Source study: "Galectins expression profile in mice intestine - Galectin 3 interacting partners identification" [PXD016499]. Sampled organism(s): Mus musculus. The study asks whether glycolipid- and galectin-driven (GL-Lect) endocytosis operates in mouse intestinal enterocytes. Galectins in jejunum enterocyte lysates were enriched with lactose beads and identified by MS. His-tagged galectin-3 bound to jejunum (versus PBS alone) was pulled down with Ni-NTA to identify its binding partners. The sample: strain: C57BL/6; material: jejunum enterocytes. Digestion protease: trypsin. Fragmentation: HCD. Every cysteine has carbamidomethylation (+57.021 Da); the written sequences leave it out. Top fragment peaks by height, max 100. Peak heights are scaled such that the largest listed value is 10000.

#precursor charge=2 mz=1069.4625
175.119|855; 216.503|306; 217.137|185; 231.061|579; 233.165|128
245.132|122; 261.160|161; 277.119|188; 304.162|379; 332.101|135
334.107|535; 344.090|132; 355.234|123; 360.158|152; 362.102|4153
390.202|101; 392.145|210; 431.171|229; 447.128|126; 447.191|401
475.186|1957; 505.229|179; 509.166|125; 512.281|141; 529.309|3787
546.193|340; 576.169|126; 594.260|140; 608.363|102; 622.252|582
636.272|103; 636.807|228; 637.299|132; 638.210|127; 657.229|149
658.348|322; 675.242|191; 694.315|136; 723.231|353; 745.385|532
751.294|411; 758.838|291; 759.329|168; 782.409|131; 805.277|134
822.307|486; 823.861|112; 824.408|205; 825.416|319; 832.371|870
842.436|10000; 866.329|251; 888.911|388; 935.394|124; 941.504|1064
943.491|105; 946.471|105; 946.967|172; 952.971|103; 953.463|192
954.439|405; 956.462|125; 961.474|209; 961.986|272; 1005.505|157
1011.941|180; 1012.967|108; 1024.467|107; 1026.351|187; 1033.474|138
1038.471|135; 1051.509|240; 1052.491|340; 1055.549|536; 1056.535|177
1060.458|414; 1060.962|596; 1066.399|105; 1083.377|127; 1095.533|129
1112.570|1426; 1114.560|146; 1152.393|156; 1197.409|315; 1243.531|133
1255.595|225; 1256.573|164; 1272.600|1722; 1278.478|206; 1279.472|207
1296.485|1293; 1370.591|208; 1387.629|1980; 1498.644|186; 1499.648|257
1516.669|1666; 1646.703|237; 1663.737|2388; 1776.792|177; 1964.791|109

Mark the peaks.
{"175.119": "y1", "217.137": "internal-MI-CO", "231.061": "b2", "233.165": "internal-IF-CO", "245.132": "internal-MI", "261.160": "internal-IF", "277.119": "internal-FE", "304.162": "y2", "332.101": "internal-CGN", "334.107": "a3", "344.090": "b3-H2O", "360.158": "internal-DMI", "362.102": "b3", "390.202": "internal-IFE", "392.145": "internal-FED", "431.171": "internal-CGNV", "447.128": "internal-DCGN", "447.191": "a4", "475.186": "b4", "505.229": "internal-IFED", "512.281": "y4-NH3", "529.309": "y4", "594.260": "a5", "622.252": "b5", "636.807": "y11++", "658.348": "y5", "694.315": "y12++", "745.385": "y6", "751.294": "b6", "758.838": "y13++", "823.861": "y14-NH3++", "825.416": "y7-NH3", "832.371": "y14++", "842.436": "y7", "866.329": "b7", "888.911": "y15++", "941.504": "y8", "954.439": "y16++", "1011.941": "y17++", "1026.351": "b8", "1055.549": "y9", "1060.458": "p-H2O++", "1060.962": "p-H2O++ 13C", "1083.377": "b9", "1095.533": "y10-NH3", "1112.570": "y10", "1197.409": "b10", "1272.600": "y11", "1278.478": "b11-H2O", "1279.472": "b11-NH3", "1296.485": "b11", "1370.591": "y12-NH3", "1387.629": "y12", "1498.644": "y13-H2O", "1499.648": "y13-NH3", "1516.669": "y13", "1646.703": "y14-NH3", "1663.737": "y14"}

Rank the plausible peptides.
{"DDMIFEDCGNVPSEPKER": "99%"}